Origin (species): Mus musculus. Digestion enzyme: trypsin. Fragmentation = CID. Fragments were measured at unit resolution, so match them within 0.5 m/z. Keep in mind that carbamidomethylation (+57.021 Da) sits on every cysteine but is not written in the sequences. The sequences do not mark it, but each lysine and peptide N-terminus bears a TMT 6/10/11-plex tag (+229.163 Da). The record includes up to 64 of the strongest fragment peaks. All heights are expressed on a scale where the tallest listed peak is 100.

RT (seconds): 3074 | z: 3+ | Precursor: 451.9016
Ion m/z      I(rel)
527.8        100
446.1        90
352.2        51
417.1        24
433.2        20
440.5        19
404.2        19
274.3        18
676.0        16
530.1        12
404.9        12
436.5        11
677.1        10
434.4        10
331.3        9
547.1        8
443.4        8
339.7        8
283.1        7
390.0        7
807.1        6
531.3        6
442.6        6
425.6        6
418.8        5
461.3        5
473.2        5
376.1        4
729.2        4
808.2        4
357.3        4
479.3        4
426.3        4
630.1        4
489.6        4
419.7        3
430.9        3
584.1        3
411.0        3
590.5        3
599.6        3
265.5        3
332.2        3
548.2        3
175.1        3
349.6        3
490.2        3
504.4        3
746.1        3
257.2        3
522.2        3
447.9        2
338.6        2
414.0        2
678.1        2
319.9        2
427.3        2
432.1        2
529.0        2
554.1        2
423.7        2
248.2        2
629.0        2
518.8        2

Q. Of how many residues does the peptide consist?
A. 8 residues in total.

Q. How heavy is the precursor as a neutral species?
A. 1352.683 Da, which is the difference m/z − 1.00728 multiplied by 3.

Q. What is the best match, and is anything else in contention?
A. AMDEMNGK
Posterior probability: 0.90
Competing matches: SDDESSQK 0.05
Different peptides fit this precursor.

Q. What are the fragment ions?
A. parent-H2O+++ = 446.1 | y2 = 433.2 | y5++ or b5++ = 404.2 | y3++ or b3++ = 274.3 | b4 = 676.0 | y3-NH3 or b3-NH3 = 530.1 | y3 or b3 = 547.1 | y1 = 376.1 | b2-H2O = 414.0

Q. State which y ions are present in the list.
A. y1 and y2.

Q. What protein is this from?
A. Heterogeneous nuclear ribonucleoprotein Q (Hnrnpr, Q8VHM5), residues 390 to 397.

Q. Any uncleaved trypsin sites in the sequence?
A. There are none.

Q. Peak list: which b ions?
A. b4.